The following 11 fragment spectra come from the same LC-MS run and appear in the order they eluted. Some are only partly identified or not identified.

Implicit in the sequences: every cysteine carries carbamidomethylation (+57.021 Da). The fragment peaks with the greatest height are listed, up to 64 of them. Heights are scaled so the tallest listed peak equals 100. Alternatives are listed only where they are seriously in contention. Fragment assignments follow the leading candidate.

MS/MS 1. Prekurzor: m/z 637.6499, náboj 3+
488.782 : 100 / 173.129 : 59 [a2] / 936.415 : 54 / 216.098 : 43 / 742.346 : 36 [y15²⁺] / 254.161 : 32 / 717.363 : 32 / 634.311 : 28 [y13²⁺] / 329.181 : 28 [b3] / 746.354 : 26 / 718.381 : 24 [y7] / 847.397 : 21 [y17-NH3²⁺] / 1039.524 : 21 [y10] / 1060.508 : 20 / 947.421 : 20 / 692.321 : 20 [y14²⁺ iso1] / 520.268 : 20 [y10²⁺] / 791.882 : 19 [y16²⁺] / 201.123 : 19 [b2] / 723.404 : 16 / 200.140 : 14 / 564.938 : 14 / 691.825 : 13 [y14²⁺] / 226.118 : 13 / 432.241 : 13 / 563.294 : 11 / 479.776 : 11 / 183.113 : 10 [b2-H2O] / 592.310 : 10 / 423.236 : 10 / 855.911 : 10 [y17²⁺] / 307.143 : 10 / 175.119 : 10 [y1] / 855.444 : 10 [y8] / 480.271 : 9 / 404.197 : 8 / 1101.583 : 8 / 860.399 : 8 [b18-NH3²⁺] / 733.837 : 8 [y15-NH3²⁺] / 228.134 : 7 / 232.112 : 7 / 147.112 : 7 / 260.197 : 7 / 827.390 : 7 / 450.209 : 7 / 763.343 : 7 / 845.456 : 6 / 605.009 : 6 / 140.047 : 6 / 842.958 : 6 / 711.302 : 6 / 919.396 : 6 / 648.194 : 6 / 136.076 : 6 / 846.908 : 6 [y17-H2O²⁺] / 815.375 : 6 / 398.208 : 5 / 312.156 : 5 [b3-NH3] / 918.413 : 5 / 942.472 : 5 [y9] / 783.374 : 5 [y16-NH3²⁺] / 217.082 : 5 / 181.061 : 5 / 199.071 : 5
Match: TVQVTDGGNPSHSGTANIR [very strong, 99%]
Modifications: none
Chemical formula: C77H127N27O30
Precursor error: +1.9 ppm
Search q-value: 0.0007

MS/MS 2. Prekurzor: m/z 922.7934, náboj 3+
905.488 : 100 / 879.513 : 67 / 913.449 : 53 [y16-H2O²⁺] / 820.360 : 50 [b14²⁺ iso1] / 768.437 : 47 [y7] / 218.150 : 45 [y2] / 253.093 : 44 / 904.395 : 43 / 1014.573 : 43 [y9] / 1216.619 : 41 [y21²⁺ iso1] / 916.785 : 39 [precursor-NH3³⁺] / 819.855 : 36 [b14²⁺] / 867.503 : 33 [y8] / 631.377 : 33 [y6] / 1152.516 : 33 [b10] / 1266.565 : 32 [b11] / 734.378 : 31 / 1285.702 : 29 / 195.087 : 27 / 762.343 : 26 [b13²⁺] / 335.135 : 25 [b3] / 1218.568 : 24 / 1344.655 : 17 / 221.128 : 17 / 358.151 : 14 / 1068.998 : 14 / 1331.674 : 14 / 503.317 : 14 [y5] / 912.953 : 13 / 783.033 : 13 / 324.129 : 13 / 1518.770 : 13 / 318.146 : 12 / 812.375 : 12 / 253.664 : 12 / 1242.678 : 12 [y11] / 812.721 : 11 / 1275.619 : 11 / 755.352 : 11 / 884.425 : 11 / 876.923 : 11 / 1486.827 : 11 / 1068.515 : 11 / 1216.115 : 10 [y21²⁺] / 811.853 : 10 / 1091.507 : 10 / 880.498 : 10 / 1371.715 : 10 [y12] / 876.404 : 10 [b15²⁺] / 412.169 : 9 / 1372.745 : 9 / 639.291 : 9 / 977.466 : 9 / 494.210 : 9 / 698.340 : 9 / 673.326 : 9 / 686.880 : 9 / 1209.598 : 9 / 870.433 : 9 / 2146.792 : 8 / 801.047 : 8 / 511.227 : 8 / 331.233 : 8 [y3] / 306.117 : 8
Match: NGYGFINRDDNKEDIFVHQTAIAK with an M+1 precursor [very strong, 99%]
Modifications: none
Chemical formula: C122H185N35O39
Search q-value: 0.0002

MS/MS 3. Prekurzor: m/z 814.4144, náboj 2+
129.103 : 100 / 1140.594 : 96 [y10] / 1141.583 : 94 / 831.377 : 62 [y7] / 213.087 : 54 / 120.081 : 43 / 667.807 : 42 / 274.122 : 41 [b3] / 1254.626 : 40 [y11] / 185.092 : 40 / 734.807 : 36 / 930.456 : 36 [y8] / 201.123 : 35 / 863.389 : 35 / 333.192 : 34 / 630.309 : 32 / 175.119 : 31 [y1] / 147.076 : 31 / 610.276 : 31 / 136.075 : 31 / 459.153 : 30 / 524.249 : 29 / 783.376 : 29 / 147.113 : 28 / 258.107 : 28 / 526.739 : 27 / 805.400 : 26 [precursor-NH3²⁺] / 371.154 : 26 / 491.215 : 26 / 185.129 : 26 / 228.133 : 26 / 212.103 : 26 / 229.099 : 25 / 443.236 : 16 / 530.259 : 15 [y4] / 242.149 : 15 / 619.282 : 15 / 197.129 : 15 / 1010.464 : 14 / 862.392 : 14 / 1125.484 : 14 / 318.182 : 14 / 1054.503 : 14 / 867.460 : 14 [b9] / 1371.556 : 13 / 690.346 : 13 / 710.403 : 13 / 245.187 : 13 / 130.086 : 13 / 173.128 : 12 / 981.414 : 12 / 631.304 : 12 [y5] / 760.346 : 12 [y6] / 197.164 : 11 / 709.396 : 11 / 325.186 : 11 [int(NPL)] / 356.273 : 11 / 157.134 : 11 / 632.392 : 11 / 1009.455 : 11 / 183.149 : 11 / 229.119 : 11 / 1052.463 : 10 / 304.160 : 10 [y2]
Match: AAMVNPLVAETPEER with an M+1 precursor [very strong, 99%]
Modifications: none
Chemical formula: C69H115N19O24S
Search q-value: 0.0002

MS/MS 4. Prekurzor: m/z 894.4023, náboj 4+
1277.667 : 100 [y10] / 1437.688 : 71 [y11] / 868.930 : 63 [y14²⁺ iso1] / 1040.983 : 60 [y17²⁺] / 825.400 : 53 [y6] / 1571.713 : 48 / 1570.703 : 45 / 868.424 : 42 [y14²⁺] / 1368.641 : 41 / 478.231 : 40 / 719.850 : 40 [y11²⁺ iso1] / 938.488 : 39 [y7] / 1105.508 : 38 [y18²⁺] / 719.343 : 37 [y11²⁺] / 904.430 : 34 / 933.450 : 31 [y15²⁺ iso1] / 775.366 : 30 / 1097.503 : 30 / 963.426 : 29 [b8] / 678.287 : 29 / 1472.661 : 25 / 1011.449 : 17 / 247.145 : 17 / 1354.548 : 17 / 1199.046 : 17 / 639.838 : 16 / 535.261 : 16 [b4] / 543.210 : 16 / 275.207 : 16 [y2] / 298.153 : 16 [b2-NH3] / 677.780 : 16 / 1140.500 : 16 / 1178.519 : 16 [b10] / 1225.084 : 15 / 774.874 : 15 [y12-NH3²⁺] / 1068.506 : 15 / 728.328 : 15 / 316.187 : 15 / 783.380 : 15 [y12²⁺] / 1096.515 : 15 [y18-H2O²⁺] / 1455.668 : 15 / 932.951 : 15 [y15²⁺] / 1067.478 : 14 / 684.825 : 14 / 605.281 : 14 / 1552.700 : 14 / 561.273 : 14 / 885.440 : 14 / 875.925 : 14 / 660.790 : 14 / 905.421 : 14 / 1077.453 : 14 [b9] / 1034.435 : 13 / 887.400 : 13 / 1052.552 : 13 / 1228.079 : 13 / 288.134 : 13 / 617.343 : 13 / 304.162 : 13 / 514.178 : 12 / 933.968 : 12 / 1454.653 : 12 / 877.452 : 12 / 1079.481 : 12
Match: WKGYPDSENTWESEEGLQCPELIEEYEKK with an M+1 precursor [strong, 90%]; WKGYPDSEN[Deamidated]TWESEEGLQCPELIEEYEKK [very weak, 10%]
A deamidated peptide is hard to tell from a heavier isotope of the unmodified one.
Modifications: only the fixed ones
Chemical formula: C158H229N37O56S
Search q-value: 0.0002

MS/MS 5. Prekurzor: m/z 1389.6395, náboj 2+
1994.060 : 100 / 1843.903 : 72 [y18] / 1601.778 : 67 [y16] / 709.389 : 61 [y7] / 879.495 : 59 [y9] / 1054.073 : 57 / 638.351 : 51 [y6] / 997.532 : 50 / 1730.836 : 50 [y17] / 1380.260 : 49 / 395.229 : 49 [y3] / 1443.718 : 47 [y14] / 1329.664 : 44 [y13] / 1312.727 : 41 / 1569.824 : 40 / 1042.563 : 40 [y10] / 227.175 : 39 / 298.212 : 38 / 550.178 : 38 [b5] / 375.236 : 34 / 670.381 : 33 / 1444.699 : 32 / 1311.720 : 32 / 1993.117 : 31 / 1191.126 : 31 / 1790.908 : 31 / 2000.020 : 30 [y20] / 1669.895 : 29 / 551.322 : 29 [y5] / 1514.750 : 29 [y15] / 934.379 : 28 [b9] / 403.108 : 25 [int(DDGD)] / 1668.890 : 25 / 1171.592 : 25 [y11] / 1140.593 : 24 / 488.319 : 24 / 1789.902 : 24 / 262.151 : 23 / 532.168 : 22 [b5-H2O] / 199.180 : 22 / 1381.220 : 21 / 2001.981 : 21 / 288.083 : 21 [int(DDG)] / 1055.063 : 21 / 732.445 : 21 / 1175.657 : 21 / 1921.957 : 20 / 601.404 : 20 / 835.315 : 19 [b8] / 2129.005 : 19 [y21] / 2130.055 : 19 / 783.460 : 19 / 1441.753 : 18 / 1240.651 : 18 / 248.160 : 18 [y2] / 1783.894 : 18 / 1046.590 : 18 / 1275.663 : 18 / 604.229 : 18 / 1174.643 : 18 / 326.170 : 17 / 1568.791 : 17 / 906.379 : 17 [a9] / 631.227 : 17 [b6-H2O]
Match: FDDGDVEGVLESANGTEYGLASGVFTK with an M+1 precursor [very strong, 99%]
Modifications: none
Chemical formula: C121H181N29O46
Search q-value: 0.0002

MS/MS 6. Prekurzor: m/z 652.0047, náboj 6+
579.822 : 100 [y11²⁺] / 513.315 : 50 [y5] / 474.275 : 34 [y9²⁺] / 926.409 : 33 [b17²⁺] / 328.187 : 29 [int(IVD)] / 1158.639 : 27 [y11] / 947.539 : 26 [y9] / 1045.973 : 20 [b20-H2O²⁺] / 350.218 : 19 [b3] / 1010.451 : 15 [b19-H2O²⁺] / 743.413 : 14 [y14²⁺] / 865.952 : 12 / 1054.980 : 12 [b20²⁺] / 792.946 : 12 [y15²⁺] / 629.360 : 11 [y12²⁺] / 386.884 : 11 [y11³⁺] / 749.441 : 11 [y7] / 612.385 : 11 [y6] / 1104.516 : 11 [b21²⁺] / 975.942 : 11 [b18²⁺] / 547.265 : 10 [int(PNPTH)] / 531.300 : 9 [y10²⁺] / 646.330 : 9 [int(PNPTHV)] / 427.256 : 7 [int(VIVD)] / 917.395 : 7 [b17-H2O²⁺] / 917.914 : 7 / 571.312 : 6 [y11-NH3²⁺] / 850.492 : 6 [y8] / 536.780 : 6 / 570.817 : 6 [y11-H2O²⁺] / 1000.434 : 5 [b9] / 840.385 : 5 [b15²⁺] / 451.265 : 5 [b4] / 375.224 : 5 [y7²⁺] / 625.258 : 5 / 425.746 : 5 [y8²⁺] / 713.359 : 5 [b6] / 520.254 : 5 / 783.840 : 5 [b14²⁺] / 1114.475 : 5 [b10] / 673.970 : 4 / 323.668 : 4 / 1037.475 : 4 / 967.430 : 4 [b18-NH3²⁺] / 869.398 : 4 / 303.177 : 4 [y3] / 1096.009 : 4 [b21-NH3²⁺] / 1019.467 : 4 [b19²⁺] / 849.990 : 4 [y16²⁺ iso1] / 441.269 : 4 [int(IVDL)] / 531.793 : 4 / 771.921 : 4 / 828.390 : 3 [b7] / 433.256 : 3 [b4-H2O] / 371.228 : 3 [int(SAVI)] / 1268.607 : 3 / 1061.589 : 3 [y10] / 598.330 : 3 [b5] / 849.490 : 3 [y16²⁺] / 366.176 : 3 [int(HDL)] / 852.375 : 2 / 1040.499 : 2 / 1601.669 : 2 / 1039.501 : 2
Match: IHVTFDDGDNISHDLGDVSAVIVDLVPNPTHVPIGAR with an M+2 precursor [very strong, 99%]
Modifications: none
Chemical formula: C172H270N48O56
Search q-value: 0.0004

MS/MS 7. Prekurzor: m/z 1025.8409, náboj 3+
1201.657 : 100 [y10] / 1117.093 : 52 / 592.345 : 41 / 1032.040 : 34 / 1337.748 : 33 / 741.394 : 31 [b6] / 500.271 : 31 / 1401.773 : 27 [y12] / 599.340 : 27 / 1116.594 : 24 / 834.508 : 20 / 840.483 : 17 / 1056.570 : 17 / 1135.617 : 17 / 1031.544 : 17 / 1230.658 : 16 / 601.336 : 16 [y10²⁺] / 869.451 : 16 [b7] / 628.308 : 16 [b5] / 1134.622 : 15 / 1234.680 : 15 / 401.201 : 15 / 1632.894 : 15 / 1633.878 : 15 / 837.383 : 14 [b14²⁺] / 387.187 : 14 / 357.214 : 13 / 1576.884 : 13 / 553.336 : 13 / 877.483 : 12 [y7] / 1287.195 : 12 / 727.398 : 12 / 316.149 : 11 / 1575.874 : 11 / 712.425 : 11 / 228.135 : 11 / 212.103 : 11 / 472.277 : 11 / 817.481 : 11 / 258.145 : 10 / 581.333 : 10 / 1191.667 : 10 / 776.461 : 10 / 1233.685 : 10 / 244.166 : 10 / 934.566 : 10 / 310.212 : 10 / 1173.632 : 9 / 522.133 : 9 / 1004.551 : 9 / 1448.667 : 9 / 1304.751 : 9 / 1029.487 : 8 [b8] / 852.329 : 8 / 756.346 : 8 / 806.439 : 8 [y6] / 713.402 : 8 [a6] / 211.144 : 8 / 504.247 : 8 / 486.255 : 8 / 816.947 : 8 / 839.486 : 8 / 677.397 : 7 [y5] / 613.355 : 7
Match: HVDYLIQCTNTDNVSIPNLAEILFER with an M+1 precursor [very weak, 30%]; HVDYLIQCTNTDN[Deamidated]VSIPNLAEILFER [very weak, 30%]; HVDYLIQCTN[Deamidated]TDNVSIPNLAEILFER [very weak, 30%]
A deamidated peptide is hard to tell from a heavier isotope of the unmodified one.

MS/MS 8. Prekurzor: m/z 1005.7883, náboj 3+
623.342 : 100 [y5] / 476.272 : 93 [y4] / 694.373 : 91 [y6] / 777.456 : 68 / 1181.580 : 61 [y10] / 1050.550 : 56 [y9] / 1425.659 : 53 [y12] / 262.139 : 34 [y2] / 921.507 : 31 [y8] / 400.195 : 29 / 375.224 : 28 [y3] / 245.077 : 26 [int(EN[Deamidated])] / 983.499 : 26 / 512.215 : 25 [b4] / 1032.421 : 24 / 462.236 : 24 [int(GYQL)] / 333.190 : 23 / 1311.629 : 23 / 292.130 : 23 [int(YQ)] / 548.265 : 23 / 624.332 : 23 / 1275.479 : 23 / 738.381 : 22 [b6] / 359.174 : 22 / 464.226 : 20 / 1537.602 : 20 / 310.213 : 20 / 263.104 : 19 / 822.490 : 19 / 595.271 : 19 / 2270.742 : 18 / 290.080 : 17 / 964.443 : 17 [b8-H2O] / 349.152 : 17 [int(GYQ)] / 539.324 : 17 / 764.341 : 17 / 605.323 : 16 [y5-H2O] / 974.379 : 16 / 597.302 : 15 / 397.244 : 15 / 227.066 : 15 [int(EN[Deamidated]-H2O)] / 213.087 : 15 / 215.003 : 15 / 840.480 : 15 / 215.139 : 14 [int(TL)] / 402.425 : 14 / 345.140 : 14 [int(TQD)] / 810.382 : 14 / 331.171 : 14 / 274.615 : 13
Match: YGYQLLEN[Deamidated]YSETQDEMENLAFTLDK [weak, 50%]; YGYQLLENYSETQDEMENLAFTLDK with an M+1 precursor [very weak, 35%]; YGYQLLENYSETQ[Deamidated]DEMENLAFTLDK [very weak, 5%]
A deamidated peptide is hard to tell from a heavier isotope of the unmodified one.

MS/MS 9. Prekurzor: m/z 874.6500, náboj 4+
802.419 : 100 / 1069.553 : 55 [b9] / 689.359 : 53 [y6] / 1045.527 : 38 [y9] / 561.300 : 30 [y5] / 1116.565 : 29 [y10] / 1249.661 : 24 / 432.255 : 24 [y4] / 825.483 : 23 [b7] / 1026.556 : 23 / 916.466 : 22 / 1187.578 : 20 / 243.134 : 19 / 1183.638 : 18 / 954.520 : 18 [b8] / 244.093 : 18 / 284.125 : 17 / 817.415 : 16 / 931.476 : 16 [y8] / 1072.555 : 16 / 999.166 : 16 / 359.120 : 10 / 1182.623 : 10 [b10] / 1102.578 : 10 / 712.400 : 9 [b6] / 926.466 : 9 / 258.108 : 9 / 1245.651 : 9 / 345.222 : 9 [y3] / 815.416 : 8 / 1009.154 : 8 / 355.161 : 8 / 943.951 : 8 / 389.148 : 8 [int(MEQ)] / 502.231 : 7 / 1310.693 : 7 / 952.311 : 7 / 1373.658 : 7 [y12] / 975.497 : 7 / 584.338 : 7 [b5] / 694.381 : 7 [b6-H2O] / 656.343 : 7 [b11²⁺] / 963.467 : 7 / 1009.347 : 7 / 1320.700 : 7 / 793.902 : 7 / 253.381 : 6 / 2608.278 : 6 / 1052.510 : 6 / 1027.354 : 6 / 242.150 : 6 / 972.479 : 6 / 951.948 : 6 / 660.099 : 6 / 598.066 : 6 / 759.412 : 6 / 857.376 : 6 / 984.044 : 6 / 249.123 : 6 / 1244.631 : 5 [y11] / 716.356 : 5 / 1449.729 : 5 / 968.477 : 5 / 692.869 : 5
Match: KLNIDQIEDIQ[Deamidated]DDMADMMEQANEIQESLGR with an M+2 precursor [weak, 45%]; KLNIDQIEDIQDDMADMMEQANEIQESLGR with an M+3 precursor [weak, 40%]
A deamidated peptide is hard to tell from a heavier isotope of the unmodified one.

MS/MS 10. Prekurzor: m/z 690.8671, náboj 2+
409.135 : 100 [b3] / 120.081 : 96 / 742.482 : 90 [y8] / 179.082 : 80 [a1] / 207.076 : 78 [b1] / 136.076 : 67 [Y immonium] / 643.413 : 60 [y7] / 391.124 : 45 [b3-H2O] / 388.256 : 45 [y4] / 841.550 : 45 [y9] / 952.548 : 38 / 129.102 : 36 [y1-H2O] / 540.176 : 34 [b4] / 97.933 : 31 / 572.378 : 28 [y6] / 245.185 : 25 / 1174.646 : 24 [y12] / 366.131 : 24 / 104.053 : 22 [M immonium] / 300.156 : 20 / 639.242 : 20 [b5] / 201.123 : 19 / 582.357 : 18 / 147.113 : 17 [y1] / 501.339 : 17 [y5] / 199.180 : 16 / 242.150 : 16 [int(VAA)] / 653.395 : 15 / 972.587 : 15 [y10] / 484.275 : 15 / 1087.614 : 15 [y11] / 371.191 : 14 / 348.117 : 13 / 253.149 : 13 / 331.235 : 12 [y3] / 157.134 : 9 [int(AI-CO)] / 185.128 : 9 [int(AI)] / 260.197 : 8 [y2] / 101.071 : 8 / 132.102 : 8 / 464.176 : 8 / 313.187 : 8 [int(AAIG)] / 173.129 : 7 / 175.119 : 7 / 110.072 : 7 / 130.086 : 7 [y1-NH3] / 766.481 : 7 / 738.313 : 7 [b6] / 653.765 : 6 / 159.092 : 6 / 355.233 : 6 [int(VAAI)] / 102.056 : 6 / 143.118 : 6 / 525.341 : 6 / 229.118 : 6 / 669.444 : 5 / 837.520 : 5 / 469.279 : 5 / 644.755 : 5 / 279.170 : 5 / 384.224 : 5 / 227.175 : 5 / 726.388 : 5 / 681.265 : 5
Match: [Carbamyl]-YSDMVVAAIGALK [strong, 90%]
Modifications: carbamylation on the N-terminus
Chemical formula: C61H101N15O19S
Precursor error: +5.6 ppm
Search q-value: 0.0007

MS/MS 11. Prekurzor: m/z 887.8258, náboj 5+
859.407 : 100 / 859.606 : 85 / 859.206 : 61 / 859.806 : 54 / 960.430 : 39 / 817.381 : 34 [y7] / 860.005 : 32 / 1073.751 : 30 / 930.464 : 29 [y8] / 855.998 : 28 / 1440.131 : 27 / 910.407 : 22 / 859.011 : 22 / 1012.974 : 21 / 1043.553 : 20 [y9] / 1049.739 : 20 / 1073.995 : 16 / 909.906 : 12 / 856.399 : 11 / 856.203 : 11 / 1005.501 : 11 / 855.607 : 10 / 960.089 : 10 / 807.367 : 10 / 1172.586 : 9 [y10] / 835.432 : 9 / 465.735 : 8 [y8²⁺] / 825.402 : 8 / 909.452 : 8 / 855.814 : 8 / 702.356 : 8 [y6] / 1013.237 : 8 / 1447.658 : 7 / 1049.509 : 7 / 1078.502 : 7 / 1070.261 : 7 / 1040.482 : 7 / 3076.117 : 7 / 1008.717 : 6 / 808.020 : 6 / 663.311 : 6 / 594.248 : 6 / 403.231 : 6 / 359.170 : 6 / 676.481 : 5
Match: AAPFNNWLESAREDLMDMFSVHTVEEIQELLDAHEAFK with an M+2 precursor [weak, 55%]

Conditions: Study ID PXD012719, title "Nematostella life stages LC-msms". Source species: Nematostella vectensis. Digestion protease: trypsin. Fragmentation: HCD; instrument: Q Exactive.